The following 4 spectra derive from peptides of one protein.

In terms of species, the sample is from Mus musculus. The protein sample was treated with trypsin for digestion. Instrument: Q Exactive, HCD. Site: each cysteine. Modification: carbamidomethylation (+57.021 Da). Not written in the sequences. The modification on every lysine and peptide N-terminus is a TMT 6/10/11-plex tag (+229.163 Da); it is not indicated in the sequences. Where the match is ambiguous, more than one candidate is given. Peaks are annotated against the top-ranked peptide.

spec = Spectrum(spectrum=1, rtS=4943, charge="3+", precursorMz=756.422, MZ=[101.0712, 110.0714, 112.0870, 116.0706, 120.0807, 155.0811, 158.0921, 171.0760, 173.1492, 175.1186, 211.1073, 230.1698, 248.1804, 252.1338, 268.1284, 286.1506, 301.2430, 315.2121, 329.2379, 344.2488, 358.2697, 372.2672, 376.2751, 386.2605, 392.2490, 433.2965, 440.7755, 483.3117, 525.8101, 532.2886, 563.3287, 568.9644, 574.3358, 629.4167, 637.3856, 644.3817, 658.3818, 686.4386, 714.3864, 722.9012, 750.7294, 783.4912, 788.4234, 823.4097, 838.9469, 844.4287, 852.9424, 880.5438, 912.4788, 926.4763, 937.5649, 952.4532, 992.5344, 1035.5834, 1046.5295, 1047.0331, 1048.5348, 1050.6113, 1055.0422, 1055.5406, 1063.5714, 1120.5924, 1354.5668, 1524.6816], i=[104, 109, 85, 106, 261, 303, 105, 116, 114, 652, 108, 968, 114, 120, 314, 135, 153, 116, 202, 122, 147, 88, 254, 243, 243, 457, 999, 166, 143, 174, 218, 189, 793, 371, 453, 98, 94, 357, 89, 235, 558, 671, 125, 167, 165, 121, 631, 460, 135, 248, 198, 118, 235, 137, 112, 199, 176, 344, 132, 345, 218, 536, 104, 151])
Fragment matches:
ion	m/z
y1 +K	376.2751
y2 +G	433.2965
y4 +PV	629.4167
y4++	315.2121
y5 +G	686.4386
y6 +P	783.4912
y6++	392.2490
y7 +P	880.5438
y7++	440.7755
y8 +G	937.5649
y9 +P(+15.99)	1050.6113
y9++	525.8101
y10++ +P	574.3358
b1 +V	329.2379
b2 +G	386.2605
b3 +P	483.3117
b5 +PG	637.3856
b9	992.5344
b10 +A	1063.5714
b11 +G	1120.5924
a1	301.2430
a10	1035.5834
int(GP)	155.0811
int(P(+15.99)G)	171.0760
int(PP(+15.99))	211.1073
int(GPP)	252.1338
int(GPP(+15.99))	268.1284
cleaved tag	230.1698
Best match: VGPPGPSGNAGPP(+15.99)GPPGPVGK
Confidence: 0.90

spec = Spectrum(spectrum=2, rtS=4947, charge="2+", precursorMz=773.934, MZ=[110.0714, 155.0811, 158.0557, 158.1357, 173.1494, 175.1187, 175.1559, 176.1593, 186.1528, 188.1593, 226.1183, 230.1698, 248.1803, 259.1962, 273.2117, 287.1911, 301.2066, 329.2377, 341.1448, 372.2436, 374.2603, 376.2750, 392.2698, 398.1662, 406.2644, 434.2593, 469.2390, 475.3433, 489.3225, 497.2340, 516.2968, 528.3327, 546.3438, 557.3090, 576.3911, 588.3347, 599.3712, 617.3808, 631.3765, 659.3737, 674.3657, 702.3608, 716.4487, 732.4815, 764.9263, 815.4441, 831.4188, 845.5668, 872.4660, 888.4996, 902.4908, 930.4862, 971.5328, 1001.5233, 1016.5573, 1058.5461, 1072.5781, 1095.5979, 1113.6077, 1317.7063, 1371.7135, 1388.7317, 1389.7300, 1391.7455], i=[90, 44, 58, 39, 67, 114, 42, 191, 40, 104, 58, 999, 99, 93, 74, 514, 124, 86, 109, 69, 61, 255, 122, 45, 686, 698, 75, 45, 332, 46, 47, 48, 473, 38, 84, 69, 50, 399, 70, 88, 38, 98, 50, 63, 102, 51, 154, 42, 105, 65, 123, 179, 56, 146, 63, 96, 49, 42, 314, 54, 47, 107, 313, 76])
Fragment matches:
ion	m/z
y1 +K	376.2750
y2 +P(+15.99)	489.3225
y3 +G	546.3438
y4 +A	617.3808
y5 +V	716.4487
y7 +DG	888.4996
y9 +GA	1016.5573
y10 +P	1113.6077
y10++	557.3090
b1 +G	287.1911
b2 +F	434.2593
b4 +PG	588.3347
b5 +A	659.3737
b7 +DG	831.4188
b8 +V	930.4862
b9 +A	1001.5233
b10 +G	1058.5461
y3-H2O	528.3327
y4-H2O	599.3712
y10-H2O	1095.5979
a1	259.1962
a2	406.2644
a5	631.3765
a8	902.4908
parent-H2O++	764.9263
int(PG)	155.0811
int(PGA)	226.1183
int(PGAD)	341.1448
int(PGADG)	398.1662
int(PGADGV)	497.2340
cleaved tag	230.1698
Best match: GFPGADGVAGP(+15.99)K
Confidence: 0.90

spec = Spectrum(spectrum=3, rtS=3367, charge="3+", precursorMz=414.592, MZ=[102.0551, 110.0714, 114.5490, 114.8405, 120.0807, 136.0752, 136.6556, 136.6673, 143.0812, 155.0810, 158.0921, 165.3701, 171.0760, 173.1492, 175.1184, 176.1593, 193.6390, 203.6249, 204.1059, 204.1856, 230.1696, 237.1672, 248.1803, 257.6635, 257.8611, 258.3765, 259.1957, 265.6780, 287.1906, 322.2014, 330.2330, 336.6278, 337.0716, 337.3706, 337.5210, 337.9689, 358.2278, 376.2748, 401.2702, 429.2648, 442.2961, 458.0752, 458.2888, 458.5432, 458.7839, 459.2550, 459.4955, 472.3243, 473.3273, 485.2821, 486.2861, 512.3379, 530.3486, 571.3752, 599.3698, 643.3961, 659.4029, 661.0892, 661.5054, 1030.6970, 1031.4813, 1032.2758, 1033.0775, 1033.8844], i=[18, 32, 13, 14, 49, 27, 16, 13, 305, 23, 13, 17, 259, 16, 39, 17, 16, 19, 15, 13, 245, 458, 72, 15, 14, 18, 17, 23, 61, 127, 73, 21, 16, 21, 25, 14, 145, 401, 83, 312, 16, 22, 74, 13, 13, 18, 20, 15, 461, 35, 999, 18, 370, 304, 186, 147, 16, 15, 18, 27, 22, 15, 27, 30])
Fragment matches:
ion	m/z
y1 +K	376.2748
y2 +P	473.3273
y2++	237.1672
y3 +G	530.3486
y3++	265.6780
y4 +P(+15.99)	643.3961
y4++	322.2014
b1 +G	287.1906
b2 +A	358.2278
b3 +A	429.2648
b4 +G	486.2861
b5 +L	599.3698
y3-H2O	512.3379
a1	259.1957
a2	330.2330
a3	401.2702
a4	458.2888
a5	571.3752
int(AA)	143.0812
int(GP)	155.0810
int(P(+15.99)G)	171.0760
cleaved tag	230.1696
Best match: GAAGLP(+15.99)GPK
Confidence: 0.90

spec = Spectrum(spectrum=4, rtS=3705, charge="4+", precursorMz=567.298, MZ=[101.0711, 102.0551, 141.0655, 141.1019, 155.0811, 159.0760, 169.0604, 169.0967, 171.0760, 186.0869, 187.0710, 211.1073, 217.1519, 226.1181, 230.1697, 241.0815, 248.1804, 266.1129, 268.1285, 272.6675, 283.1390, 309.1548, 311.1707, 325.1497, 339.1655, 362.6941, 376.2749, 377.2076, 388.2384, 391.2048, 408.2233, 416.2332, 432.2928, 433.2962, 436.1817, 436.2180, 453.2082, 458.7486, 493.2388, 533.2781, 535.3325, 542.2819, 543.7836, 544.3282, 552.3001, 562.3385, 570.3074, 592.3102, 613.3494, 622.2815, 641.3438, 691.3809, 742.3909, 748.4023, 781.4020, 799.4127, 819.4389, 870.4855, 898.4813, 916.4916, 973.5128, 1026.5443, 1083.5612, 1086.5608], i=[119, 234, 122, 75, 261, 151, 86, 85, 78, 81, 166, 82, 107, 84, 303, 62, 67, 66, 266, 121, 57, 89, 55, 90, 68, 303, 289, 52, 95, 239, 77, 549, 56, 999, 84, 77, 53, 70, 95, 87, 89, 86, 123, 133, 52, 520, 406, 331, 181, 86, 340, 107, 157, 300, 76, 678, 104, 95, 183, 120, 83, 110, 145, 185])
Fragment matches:
ion	m/z
y1 +K	376.2749
y2 +G	433.2962
y2++	217.1519
y3 +E	562.3385
y4 +E	691.3809
y5 +G	748.4023
y6 +A	819.4389
y7 +P	916.4916
y7++	458.7486
y8 +G	973.5128
y9 +P(+15.99)	1086.5608
y9++	543.7836
y10++ +P	592.3102
b2 +GE	416.2332
b4 +PG	570.3074
b5 +A	641.3438
b6 +T	742.3909
b7 +G	799.4127
b8 +V	898.4813
b9 +Q	1026.5443
b10 +G	1083.5612
y3-H2O	544.3282
y3-H2O++	272.6675
b4-H2O	552.3001
b7-H2O	781.4020
a2	388.2384
a5	613.3494
a8	870.4855
int(TG-H2O)	141.0655
int(PA-CO)	141.1019
int(PG)	155.0811
int(TG)	159.0760
int(GE-H2O)	169.0604
int(PA)	169.0967
int(P(+15.99)G)	171.0760
int(QG)	186.0869
int(GE)	187.0710
int(PP(+15.99))	211.1073
int(PGA)	226.1181
int(GPP(+15.99))	268.1285
int(QGP)	283.1390
int(GPP(+15.99)G)	325.1497
int(P(+15.99)GPA)	339.1655
int(PP(+15.99)GPA)	436.2180
int(PP(+15.99)GPAG)	493.2388
imm(Q)	101.0711
imm(E)	102.0551
cleaved tag	230.1697
Best match: GEPGATGVQGPP(+15.99)GPAGEEGK
Confidence: 0.90

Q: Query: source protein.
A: Collagen alpha-1(I) chain (Col1a1, P11087).

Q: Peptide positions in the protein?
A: GEPGATGVQGPPGPAGEEGK (438-457), GFPGADGVAGPK (483-494), GAAGLPGPK (723-731), VGPPGPSGNAGPPGPPGPVGK (872-892).

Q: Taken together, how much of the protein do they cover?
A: Sequence coverage: 62/1453 residues, 4%.